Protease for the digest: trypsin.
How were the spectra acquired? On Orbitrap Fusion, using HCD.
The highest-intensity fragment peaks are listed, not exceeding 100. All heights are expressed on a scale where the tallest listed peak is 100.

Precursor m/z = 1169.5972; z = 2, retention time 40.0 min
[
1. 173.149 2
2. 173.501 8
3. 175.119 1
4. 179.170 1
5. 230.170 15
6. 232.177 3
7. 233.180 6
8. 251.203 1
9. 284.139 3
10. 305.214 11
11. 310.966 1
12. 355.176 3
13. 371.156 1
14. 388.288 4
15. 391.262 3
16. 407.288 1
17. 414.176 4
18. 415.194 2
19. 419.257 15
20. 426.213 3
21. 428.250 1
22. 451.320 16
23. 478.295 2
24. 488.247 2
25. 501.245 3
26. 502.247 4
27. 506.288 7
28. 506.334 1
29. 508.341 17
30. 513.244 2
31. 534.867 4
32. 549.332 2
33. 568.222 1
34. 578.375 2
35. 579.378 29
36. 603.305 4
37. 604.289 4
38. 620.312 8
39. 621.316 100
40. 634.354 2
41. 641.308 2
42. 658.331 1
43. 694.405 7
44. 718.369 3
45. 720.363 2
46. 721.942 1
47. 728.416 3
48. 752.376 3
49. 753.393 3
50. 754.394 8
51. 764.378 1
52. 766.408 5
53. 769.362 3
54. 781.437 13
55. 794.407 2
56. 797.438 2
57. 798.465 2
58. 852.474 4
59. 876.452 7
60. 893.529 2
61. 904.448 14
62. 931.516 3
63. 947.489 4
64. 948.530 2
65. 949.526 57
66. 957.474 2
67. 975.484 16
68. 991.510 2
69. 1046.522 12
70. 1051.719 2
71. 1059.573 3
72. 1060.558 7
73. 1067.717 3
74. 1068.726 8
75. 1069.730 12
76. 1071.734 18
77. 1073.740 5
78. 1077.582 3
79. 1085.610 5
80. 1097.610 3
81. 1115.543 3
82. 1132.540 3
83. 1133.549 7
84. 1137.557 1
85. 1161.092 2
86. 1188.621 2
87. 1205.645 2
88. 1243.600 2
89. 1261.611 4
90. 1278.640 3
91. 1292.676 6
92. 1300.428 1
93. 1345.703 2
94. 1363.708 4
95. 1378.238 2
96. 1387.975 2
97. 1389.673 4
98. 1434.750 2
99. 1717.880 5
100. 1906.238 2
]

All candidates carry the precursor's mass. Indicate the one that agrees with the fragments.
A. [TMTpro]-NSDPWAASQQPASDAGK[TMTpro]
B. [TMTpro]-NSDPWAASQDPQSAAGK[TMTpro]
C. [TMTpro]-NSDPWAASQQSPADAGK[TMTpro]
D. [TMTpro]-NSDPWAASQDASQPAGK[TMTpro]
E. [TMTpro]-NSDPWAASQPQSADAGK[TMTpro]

A; [TMTpro]-NSDPWAASQQPASDAGK[TMTpro]. How many b and y ions match? 23 for A, 18 for B, 21 for C, 18 for D and 20 for E.

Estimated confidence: confident
Annotated peaks: 451.32 [y(1) +K[TMTpro]], 508.34 [y(2) +G], 579.38 [y(3) +A], 694.41 [y(4) +D], 781.44 [y(5) +S], 852.47 [y(6) +A], 949.53 [y(7) +P], 1077.58 [y(8) +Q], 1205.65 [y(9) +Q], 1292.68 [y(10) +S], 1363.71 [y(11) +A], 1434.75 [y(12) +A], 1717.88 [y(14) +PW], 419.26 [b(1) +[TMTpro]-N], 506.29 [b(2) +S], 621.32 [b(3) +D], 718.37 [b(4) +P], 904.45 [b(5) +W], 975.48 [b(6) +A], 1046.52 [b(7) +A], 1133.55 [b(8) +S], 1261.61 [b(9) +Q], 1389.67 [b(10) +Q], 931.52 [y(7)-H2O], 1059.57 [y(8)-H2O], 1060.56 [y(8)-NH3], 1188.62 [y(9)-NH3], 1345.70 [y(11)-H2O], 603.31 [b(3)-H2O], 604.29 [b(3)-NH3], 957.47 [b(6)-H2O], 1115.54 [b(8)-H2O], 1243.60 [b(9)-H2O], 391.26 [a(1)], 478.30 [a(2)], 876.45 [a(5)], 947.49 [a(6)], 1161.09 [parent-NH3++], 284.14 [int(PW)], 355.18 [int(PWA)], 371.16 [int(PASD)], 415.19 [int(ASQQ)], 426.21 [int(PWAA)], 513.24 [int(PWAAS)], 641.31 [int(PWAASQ)], 305.21 [tag ion]